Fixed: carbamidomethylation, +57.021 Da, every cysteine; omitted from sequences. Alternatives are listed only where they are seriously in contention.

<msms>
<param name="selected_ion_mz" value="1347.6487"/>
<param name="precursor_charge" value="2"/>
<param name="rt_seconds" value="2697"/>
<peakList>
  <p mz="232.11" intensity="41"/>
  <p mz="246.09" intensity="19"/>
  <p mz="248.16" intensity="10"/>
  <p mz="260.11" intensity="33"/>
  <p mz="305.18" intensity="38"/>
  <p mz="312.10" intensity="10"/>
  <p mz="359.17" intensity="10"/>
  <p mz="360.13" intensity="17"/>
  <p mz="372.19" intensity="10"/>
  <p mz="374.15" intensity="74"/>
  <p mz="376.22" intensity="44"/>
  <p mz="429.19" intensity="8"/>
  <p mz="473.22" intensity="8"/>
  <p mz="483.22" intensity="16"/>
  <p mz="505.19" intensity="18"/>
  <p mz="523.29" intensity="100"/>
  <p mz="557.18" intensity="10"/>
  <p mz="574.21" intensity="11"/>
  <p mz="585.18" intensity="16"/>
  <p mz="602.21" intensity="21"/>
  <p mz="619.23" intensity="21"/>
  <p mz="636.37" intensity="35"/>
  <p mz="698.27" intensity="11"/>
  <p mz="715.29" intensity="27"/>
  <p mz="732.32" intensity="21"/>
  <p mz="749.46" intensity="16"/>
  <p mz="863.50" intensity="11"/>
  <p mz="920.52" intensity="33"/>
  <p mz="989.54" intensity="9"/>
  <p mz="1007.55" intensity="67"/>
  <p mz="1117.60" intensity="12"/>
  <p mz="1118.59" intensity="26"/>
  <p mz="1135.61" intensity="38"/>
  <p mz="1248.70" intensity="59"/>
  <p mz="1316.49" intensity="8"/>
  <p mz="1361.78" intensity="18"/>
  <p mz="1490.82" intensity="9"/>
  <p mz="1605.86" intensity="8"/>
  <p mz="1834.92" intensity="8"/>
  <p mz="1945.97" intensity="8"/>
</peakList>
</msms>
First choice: CVNMNLQDDNEILQSGNLIFAGTK
Confidence: 99%
Close rivals: none in contention
Mods: only the fixed ones | Chemical formula: C113H184N32O40S2 | Mass error: +1.5 ppm | Matched intensity: 91% | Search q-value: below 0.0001 | Protein: Hypothetical lipoprotein (Fjoh_1393, A5FK44) | Location: 242-265
Assignments: {"232.11": "a2", "246.09": "internal NM", "248.16": "y2", "260.11": "b2", "305.18": "y3", "359.17": "internal MNL", "360.13": "internal NMN", "372.19": "internal SGNL", "374.15": "b3", "376.22": "y4", "473.22": "internal NMNL", "505.19": "b4", "523.29": "y5", "602.21": "b5-NH3", "619.23": "b5", "636.37": "y6", "715.29": "b6-NH3", "732.32": "b6", "749.46": "y7", "863.50": "y8", "920.52": "y9", "989.54": "y10-H2O", "1007.55": "y10", "1117.60": "y11-H2O", "1118.59": "y11-NH3", "1135.61": "y11", "1248.70": "y12", "1316.49": "b11-NH3", "1361.78": "y13", "1490.82": "y14", "1834.92": "y17", "1945.97": "y18-NH3"}

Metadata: Organism of origin: Flavobacterium johnsoniae UW101. Sample details: strain: UW101; extract: SDS-PAGE gel bands, trypsin digest. Digest: trypsin. Analysis was carried out on Orbitrap Fusion Lumos.